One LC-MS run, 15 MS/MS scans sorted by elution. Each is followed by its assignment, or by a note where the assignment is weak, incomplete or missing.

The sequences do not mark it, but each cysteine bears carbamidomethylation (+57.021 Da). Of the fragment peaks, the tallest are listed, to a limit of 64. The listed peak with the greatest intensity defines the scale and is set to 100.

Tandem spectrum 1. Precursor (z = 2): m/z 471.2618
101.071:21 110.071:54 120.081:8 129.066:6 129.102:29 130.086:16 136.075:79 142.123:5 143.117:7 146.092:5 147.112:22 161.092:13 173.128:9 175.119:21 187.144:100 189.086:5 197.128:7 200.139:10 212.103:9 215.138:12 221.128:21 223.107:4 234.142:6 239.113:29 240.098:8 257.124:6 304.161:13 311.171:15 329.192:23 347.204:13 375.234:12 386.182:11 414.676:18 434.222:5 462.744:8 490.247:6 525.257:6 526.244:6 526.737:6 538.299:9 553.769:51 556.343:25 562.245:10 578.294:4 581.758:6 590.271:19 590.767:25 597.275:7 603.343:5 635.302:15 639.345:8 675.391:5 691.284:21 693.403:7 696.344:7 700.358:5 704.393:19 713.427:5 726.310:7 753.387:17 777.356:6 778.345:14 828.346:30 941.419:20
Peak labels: 110.071 -> imm H, 120.081 -> imm F, 129.102 -> y1-H2O, 130.086 -> y1-NH3, 147.112 -> y1, 221.128 -> a2, 347.204 -> y6++, 386.182 -> b3, 462.744 -> precursor-NH3++, 556.343 -> y5, 597.275 -> b5, 693.403 -> y6, 696.344 -> b6
Call: TFHPNVVK [0.85]
Theoretical neutral mass: 940.5131 Da; Intensity explained: 23%; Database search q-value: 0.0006

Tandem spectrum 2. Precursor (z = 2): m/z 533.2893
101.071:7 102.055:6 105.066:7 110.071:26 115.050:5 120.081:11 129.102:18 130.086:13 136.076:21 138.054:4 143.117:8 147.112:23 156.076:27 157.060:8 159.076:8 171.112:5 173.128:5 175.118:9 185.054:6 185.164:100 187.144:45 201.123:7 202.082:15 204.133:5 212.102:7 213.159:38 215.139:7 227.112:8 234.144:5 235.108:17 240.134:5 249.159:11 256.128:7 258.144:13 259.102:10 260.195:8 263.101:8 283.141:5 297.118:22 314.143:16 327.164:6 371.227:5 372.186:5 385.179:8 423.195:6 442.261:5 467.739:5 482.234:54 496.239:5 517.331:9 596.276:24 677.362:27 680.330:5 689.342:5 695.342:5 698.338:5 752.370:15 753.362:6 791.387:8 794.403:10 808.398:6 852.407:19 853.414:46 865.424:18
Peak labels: 110.071 -> imm H, 156.076 -> y1, 159.076 -> internal TG, 173.128 -> internal VT-CO, 185.164 -> a2, 201.123 -> internal VT, 212.102 -> internal NP, 213.159 -> b2, 227.112 -> y2, 240.134 -> internal VTG-H2O, 256.128 -> internal PAS, 258.144 -> internal VTG, 283.141 -> internal NPA, 314.143 -> y3, 327.164 -> internal PASA, 371.227 -> b4, 372.186 -> internal TGVN, 385.179 -> y4, 467.739 -> y10-H2O++, 482.234 -> y5, 596.276 -> y6, 695.342 -> y7, 752.370 -> y8, 853.414 -> y9
Call: LVTGVNPASAH [0.99]
Theoretical neutral mass: 1064.5615 Da; Intensity explained: 50%; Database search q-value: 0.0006

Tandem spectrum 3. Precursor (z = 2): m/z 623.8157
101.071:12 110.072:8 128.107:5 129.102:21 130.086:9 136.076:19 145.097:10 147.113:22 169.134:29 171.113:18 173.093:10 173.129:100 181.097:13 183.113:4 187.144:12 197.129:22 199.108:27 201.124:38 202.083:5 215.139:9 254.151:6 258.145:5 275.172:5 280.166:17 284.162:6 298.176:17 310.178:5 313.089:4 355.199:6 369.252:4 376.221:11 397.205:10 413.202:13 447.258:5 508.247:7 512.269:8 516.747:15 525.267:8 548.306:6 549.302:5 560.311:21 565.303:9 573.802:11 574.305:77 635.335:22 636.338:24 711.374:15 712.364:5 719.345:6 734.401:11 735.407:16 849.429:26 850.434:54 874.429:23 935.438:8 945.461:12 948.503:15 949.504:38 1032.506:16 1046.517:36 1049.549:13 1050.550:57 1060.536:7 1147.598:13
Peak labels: 101.071 -> imm Q, 129.102 -> y1-H2O, 130.086 -> y1-NH3, 136.076 -> imm Y, 147.113 -> y1, 173.129 -> a2, 183.113 -> b2-H2O, 201.124 -> b2, 284.162 -> b3-H2O, 310.178 -> y2, 355.199 -> b4-H2O, 397.205 -> y3, 508.247 -> y4-NH3, 525.267 -> y4, 711.374 -> y6, 850.434 -> b8, 874.429 -> y7, 945.461 -> y8, 1046.517 -> y9
Call: TVTAYSVQSYK [0.99]
Theoretical neutral mass: 1245.6241 Da; Intensity explained: 37%; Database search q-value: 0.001

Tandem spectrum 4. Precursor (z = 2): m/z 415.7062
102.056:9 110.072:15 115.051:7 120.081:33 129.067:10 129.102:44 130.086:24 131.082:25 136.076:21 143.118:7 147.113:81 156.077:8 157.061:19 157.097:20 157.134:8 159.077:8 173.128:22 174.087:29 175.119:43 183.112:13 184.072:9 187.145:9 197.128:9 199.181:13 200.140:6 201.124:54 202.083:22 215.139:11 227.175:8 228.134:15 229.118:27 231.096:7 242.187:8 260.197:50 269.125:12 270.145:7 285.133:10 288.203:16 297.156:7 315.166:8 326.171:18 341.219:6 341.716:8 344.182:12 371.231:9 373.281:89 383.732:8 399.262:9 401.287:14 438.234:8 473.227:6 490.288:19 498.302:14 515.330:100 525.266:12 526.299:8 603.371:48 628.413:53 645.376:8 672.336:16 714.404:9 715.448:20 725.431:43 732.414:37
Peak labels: 120.081 -> imm F, 129.102 -> y1-H2O, 130.086 -> y1-NH3, 131.082 -> a2, 147.113 -> y1, 159.077 -> b2, 438.234 -> y4, 525.266 -> y5, 672.336 -> y6
Call: SAFSFGSK [0.70]

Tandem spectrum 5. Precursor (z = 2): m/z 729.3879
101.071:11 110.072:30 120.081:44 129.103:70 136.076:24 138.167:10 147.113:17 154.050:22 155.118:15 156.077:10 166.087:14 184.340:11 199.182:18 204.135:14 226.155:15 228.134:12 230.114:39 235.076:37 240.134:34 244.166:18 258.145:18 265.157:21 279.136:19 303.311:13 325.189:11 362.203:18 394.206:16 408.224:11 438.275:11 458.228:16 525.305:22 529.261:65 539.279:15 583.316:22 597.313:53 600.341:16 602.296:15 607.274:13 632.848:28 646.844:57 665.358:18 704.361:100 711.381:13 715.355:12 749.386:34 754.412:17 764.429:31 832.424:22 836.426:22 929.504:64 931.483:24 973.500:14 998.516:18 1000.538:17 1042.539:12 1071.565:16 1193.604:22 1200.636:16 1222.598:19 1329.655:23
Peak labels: 120.081 -> imm F, 166.087 -> y1, 226.155 -> internal PK, 240.134 -> b2-H2O, 258.145 -> b2, 265.157 -> y2, 408.224 -> y8-NH3++, 458.228 -> b4, 529.261 -> b5, 539.279 -> internal PPSSAV, 597.313 -> b12++, 646.844 -> b13++, 704.361 -> y7, 754.412 -> b7, 929.504 -> y9, 931.483 -> b9-NH3, 1000.538 -> y10, 1071.565 -> y11, 1193.604 -> b12, 1200.636 -> y12, 1329.655 -> y13
Call: KEEAAPKPPSSAVF [0.99]
Theoretical neutral mass: 1456.7562 Da; Intensity explained: 46%; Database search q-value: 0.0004

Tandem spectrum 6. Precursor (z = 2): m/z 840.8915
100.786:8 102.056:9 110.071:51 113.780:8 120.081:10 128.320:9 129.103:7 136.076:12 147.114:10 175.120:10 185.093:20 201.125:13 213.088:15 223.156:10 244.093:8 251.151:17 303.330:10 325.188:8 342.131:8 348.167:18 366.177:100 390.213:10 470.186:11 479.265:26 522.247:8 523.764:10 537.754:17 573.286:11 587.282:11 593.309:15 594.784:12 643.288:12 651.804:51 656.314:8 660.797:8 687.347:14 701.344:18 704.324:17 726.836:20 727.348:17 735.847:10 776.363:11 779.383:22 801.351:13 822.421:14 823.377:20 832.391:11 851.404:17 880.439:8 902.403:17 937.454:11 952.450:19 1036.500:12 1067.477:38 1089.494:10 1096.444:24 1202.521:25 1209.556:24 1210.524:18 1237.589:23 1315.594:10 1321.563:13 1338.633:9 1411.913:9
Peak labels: 110.071 -> imm H, 201.125 -> a2, 223.156 -> internal IH-CO, 251.151 -> internal IH, 348.167 -> b3-H2O, 366.177 -> b3, 479.265 -> b4, 537.754 -> b9++, 593.309 -> b5, 594.784 -> b11++, 643.288 -> b12-NH3++, 651.804 -> b12++, 701.344 -> b13++, 726.836 -> y14++, 735.847 -> b14-H2O++, 779.383 -> b6, 801.351 -> y9, 832.391 -> precursor-NH3++, 880.439 -> b7, 902.403 -> y10, 937.454 -> b8, 1202.521 -> y12, 1315.594 -> y13
Call: DIHINWTGHGGNVSSS [0.99]
Theoretical neutral mass: 1679.7652 Da; Intensity explained: 49%; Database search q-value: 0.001

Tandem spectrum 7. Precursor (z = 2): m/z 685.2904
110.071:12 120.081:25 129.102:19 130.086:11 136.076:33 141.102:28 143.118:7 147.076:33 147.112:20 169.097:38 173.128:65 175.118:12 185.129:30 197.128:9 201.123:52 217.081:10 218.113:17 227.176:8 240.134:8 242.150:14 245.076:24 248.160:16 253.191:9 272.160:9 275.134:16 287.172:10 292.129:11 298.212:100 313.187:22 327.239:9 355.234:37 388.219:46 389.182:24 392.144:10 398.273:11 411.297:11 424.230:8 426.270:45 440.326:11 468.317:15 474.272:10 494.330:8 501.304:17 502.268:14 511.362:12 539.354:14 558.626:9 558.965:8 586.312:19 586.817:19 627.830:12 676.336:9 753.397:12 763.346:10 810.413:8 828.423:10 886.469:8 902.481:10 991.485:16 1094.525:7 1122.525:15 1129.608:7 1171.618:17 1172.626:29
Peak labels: -
Call: unknown

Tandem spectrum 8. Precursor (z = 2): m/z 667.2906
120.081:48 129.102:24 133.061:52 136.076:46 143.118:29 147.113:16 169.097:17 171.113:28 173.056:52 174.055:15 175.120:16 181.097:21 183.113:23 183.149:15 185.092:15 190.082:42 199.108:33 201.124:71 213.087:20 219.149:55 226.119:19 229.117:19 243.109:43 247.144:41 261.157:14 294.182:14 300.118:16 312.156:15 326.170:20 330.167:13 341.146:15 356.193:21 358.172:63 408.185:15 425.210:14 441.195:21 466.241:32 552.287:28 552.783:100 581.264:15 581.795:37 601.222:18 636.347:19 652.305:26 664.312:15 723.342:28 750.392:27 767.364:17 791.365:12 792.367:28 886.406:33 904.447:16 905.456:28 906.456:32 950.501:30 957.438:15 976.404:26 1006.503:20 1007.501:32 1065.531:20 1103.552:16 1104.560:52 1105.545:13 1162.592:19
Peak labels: 120.081 -> imm F, 133.061 -> y1, 173.056 -> y2-NH3, 190.082 -> y2, 219.149 -> a2, 226.119 -> internal PAG, 243.109 -> y3-H2O, 247.144 -> b2, 326.170 -> internal VEP, 341.146 -> y4-NH3, 358.172 -> y4, 441.195 -> internal PIDD, 976.404 -> b8
Call: FVEPIDDCPAGN [0.75]

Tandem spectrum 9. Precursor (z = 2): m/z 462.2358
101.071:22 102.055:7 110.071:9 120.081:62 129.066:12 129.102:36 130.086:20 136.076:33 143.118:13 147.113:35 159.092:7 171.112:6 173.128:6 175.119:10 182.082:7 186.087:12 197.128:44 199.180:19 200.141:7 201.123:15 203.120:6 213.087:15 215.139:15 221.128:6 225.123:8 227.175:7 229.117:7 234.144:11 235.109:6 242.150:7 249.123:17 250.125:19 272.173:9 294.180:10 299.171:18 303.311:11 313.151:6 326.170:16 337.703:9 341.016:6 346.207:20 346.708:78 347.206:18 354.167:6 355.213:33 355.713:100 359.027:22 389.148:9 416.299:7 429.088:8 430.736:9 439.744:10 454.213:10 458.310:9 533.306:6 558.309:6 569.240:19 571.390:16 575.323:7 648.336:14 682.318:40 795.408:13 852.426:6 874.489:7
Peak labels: 101.071 -> a2, 120.081 -> imm F, 129.066 -> b2, 129.102 -> y1-H2O, 130.086 -> y1-NH3, 147.113 -> y1, 242.150 -> b3, 294.180 -> y2, 389.148 -> internal LDC, 454.213 -> y3, 569.240 -> y4, 682.318 -> y5, 795.408 -> y6, 852.426 -> y7
Call: AGILDCFK [0.99]
Theoretical neutral mass: 922.4582 Da; Intensity explained: 28%; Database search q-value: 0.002

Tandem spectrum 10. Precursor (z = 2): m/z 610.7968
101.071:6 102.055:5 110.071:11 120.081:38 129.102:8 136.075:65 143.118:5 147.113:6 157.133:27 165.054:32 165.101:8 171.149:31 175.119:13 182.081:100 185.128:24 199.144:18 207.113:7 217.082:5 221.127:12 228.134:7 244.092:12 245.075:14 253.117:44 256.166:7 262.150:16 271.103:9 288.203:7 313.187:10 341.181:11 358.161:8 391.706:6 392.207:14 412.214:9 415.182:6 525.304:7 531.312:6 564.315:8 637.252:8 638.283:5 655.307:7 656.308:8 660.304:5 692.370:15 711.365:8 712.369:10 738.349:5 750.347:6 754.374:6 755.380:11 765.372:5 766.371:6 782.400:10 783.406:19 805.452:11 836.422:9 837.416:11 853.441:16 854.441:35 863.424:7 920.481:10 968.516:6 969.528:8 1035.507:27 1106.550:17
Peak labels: 102.055 -> imm E, 175.119 -> y1, 217.082 -> a2, 245.075 -> b2, 262.150 -> y2, 358.161 -> b3, 637.252 -> y5, 750.347 -> y6, 863.424 -> y7
Call: DEILLMEN(deam)SR [0.75]

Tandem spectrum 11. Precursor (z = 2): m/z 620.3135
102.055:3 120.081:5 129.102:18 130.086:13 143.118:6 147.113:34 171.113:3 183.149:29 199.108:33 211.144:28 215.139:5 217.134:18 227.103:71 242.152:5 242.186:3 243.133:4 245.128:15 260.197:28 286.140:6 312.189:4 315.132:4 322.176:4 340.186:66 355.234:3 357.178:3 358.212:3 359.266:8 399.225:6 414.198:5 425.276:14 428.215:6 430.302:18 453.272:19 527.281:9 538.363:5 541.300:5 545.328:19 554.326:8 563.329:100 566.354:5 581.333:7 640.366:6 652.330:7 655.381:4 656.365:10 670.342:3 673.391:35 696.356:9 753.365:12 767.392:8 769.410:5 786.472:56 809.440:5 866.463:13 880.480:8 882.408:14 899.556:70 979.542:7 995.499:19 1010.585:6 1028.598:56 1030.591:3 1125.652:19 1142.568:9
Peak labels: 102.055 -> imm E, 120.081 -> imm F, 217.134 -> a2, 245.128 -> b2, 358.212 -> b3, 652.330 -> y5, 753.365 -> y6, 882.408 -> y7, 995.499 -> y8, 1142.568 -> y9
Call: PFLETFICGR [0.75]

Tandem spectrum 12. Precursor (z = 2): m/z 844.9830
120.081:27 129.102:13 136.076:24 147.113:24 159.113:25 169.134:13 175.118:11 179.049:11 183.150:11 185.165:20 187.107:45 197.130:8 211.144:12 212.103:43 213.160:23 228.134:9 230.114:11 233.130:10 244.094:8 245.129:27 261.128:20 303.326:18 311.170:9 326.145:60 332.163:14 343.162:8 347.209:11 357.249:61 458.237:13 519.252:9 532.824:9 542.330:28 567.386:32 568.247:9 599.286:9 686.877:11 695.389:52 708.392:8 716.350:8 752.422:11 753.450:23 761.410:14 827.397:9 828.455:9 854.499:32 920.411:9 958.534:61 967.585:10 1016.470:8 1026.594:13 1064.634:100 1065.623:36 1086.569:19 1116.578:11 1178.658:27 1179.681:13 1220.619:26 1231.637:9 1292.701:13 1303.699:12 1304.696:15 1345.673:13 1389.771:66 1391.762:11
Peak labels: 129.102 -> y1-H2O, 147.113 -> y1, 159.113 -> a2, 187.107 -> b2, 326.145 -> internal PNN, 357.249 -> y3, 532.824 -> y10++, 567.386 -> y5, 686.877 -> y13-NH3++, 695.389 -> y13++, 753.450 -> y7, 854.499 -> y8, 967.585 -> y9, 1064.634 -> y10, 1389.771 -> y13
Call: SVIPNNPITGEPLPIK [0.99]
Theoretical neutral mass: 1687.9509 Da; Intensity explained: 42%; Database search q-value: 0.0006

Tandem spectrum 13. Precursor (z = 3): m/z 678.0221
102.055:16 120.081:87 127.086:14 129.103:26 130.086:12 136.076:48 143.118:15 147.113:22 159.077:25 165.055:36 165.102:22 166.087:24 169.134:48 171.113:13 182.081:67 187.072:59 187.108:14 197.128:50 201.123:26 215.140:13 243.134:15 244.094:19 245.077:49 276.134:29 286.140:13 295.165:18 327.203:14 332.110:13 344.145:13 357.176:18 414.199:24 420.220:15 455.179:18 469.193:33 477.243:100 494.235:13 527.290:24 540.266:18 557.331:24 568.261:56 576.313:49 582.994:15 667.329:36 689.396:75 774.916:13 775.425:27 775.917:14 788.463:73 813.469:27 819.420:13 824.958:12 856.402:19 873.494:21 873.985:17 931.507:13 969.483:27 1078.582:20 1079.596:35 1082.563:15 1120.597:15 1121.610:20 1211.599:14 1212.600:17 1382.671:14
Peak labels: 102.055 -> imm E, 136.076 -> imm Y, 143.118 -> a2, 171.113 -> b2, 182.081 -> y1, 295.165 -> y2, 414.199 -> b4, 1120.597 -> b11-H2O, 1121.610 -> b11-H2O isotope, 1382.671 -> b13
Call: AVNELPTKPSTDELLELY [0.90]
Theoretical neutral mass: 2031.0412 Da; Intensity explained: 14%; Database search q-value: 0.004

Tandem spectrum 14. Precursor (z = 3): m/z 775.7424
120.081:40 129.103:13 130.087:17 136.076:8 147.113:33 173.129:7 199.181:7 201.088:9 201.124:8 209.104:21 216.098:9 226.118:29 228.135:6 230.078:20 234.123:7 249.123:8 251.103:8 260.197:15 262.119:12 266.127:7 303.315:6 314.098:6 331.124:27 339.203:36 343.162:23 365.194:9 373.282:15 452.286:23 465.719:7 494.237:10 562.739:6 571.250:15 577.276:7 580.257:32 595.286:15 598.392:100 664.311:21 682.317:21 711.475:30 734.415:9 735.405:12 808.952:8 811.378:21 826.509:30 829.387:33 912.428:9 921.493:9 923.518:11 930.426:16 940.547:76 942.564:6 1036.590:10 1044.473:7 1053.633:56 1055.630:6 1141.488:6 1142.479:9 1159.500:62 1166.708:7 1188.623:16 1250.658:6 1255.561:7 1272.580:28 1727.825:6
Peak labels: 120.081 -> imm F, 129.103 -> y1-H2O, 130.087 -> y1-NH3, 147.113 -> y1, 209.104 -> b2, 216.098 -> internal TN, 226.118 -> internal PQ, 228.135 -> internal LN, 230.078 -> internal ND, 249.123 -> internal FT, 260.197 -> y2, 266.127 -> b3, 331.124 -> internal TND, 339.203 -> internal LPQ, 343.162 -> internal NDL, 365.194 -> b4, 373.282 -> y3, 452.286 -> internal LPQL, 465.719 -> b9++, 494.237 -> b5, 571.250 -> b11-H2O++, 577.276 -> b6-H2O, 580.257 -> b11++, 595.286 -> b6, 598.392 -> y5, 664.311 -> b7-H2O, 682.317 -> b7, 711.475 -> y6, 811.378 -> b8-H2O, 826.509 -> y7, 829.387 -> b8, 912.428 -> b9-H2O, 923.518 -> y8-NH3, 930.426 -> b9, 940.547 -> y8, 1044.473 -> b10, 1053.633 -> y9, 1141.488 -> b11-H2O, 1142.479 -> b11-NH3, 1159.500 -> b11, 1166.708 -> y10, 1255.561 -> b12-NH3, 1272.580 -> b12, 1727.825 -> b16
Call: AHGVETSFTNDLLNDLPQLIK [0.99]
Theoretical neutral mass: 2324.2012 Da; Intensity explained: 86%; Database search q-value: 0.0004

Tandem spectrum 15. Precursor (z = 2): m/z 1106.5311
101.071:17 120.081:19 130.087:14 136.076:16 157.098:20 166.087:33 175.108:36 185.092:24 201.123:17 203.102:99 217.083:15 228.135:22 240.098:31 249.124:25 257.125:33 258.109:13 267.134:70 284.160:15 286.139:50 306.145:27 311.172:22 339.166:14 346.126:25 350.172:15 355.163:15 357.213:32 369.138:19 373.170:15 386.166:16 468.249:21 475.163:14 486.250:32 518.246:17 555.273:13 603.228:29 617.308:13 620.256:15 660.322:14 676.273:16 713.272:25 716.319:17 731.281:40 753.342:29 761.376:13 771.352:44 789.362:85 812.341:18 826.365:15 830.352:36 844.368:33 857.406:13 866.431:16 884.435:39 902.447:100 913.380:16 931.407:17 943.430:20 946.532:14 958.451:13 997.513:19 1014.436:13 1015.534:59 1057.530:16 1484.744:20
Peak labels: 101.071 -> imm Q, 120.081 -> imm F, 166.087 -> y1, 249.124 -> y2-H2O, 267.134 -> y2, 286.139 -> b3, 346.126 -> internal SEE, 350.172 -> y3-H2O, 373.170 -> internal GDVT, 386.166 -> internal EQQ, 468.249 -> b5-H2O, 486.250 -> b5, 555.273 -> b6-H2O, 660.322 -> b7, 771.352 -> b8-H2O, 789.362 -> b8, 884.435 -> b9-H2O, 902.447 -> b9, 997.513 -> b10-H2O, 1015.534 -> b10
Call: IGDVTSSEIISEEEQQVTTF [0.90]
Theoretical neutral mass: 2211.0431 Da; Intensity explained: 42%; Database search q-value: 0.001

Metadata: Protease for the digest: trypsin. Spectra were acquired by HCD fragmentation.